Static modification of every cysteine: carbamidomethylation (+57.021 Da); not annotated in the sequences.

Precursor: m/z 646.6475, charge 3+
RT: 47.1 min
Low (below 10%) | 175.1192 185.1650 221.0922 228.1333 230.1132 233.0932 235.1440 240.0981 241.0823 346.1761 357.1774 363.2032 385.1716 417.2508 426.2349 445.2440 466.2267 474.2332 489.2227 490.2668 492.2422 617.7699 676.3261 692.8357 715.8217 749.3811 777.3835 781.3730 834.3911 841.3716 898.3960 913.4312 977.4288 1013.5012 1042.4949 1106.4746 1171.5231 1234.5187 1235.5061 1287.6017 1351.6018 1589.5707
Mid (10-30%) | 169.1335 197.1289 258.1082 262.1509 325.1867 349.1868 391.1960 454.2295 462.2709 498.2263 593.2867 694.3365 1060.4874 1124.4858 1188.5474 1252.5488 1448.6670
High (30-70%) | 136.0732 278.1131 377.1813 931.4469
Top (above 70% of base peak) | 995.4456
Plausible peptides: {"GGYVIPVQEPGM(+15.99)TTTESR": "very high, 99%"}
Mods: oxidation on M12; Precursor mass error: +0.3 ppm; Protein match: alpha-glucosidase (SMACR_05780, A0A8S8ZEP9); Species: Sordaria macrospora; Measured neutral mass: 1936.921 Da
Assigned peaks:
136.0732	imm(Y)
169.1335	int(PV-CO)
175.1192	y1
197.1289	int(PV)
221.0922	int(GY)
228.1333	int(VQ)
230.1132	int(QE-CO)
240.0981	int(QE-H2O)
258.1082	int(QE)
262.1509	y2
278.1131	b3
325.1867	int(PVQ)
349.1868	a4
357.1774	int(VQE)
377.1813	b4
391.1960	y3
454.2295	int(PVQE)
462.2709	a5
466.2267	y9-CH4SO(2+)
474.2332	y4-H2O
489.2227	y9-H2O(2+)
490.2668	b5
492.2422	y4
498.2263	y9(2+)
593.2867	y5
617.7699	y11-H2O(2+)
676.3261	y6-H2O
694.3365	y6
749.3811	y14-CH4SO(2+)
781.3730	y14(2+)
834.3911	y8-CH4SO
841.3716	y7
898.3960	y8
931.4469	y9-CH4SO
977.4288	y9-H2O
995.4456	y9
1060.4874	y10-CH4SO
1106.4746	y10-H2O
1124.4858	y10
1188.5474	y11-CH4SO
1235.5061	y11-NH3
1252.5488	y11
1351.6018	y12
1448.6670	y13

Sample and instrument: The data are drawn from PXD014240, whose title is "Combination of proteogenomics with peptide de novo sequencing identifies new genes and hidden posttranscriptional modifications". Origin (species): Sordaria macrospora. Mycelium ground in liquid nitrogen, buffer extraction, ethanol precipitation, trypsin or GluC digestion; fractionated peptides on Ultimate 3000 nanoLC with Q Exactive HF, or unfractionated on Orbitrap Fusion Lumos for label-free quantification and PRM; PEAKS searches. Conditions of this sample: strain: R19027 (wild type); genotype: wild type; genome: PRJNA391581; material: mycelium; time: 7 days; medium: BMM liquid medium; method: trypsin digestion, pH 8. For digestion, trypsin was used.